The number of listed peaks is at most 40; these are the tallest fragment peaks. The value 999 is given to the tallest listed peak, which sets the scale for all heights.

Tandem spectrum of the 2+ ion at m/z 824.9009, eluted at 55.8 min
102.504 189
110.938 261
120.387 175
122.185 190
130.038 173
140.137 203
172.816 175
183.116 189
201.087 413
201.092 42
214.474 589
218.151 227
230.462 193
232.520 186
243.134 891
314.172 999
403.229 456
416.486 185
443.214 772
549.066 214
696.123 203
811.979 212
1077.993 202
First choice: [Formyl]-TIAEC[Methylthio]LADELINAAK
Probability: 40%
Matched peaks:
* 218.151 = y_2
* 403.229 = y_4
* 243.134 = b_2
* 314.172 = b_3
* 443.214 = b_4
* 201.087 = AE internal

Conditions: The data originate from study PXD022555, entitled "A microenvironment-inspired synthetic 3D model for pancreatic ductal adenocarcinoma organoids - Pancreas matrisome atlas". The analysed material came from Mus musculus. ECM proteins solubilised in urea/SDS, reduced (TCEP), alkylated (MMTS), deglycosylated (PNGaseF), S-Trap trypsin digestion, C18 desalting; nano-LC C18 70 min gradient, Q Exactive HF-X data-dependent MS2, label-free quantification, repeated injections. Digestion was done with trypsin. Instrument = Q Exactive HF-X.